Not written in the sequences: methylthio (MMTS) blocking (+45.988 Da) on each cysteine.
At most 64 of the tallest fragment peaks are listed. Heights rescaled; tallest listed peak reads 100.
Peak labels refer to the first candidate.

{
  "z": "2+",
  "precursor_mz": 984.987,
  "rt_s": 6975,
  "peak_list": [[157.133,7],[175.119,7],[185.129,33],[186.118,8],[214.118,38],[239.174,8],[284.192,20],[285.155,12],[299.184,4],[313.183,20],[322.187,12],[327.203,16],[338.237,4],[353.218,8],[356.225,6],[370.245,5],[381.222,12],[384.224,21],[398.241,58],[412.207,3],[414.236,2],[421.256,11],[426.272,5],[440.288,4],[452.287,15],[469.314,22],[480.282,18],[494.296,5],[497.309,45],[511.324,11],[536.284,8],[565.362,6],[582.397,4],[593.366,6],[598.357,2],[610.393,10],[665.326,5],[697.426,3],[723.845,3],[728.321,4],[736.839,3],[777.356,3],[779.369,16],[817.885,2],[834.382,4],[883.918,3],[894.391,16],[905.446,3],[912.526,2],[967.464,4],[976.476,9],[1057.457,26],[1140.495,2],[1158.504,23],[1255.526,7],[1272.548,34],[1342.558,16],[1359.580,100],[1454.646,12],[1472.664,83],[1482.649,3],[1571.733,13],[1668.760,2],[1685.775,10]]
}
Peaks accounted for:
* 157.13 = a2
* 175.12 = y1
* 185.13 = b2
* 214.12 = VN internal
* 285.16 = AVN internal
* 322.19 = y2
* 327.20 = NVL internal
* 370.25 = a4
* 384.22 = AVNV internal
* 398.24 = b4
* 414.24 = NVLS internal
* 421.26 = y3
* 426.27 = VNVL internal
* 469.31 = a5
* 480.28 = b5-NH3
* 497.31 = b5
* 536.28 = y4
* 582.40 = a6
* 593.37 = b6-NH3
* 610.39 = b6
* 665.33 = y5
* 697.43 = b7
* 728.32 = y12-NH3(2+)
* 736.84 = y12(2+)
* 779.37 = y6
* 834.38 = y14-H2O(2+)
* 883.92 = y15-H2O(2+)
* 894.39 = y7
* 976.48 = parent-NH3(2+)
* 1057.46 = y8
* 1140.50 = y9-H2O
* 1158.50 = y9
* 1255.53 = y10-NH3
* 1272.55 = y10
* 1342.56 = y11-NH3
* 1359.58 = y11
* 1454.65 = y12-H2O
* 1472.66 = y12
* 1571.73 = y13
* 1668.76 = y14-NH3
* 1685.78 = y14
Proposed peptide: LAVNVLSNTYDNEDVFR - 99%
Chemical formula: C86H133N23O30; Backbone bonds with an ion: 15 of 16; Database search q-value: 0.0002; Precursor neutral mass: 1967.959 Da; Specificity: one end was not made by the enzyme; Stretches of unproven order: L1-A2

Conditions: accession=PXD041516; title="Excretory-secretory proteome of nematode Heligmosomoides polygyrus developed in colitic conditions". The analysed material came from Heligmosomoides polygyrus bakeri. Recorded for this sample: material: excretory-secretory products; time: L4 stage (6 days post infection). The proteins had been digested by trypsin. Analysis was carried out on LTQ Orbitrap Elite.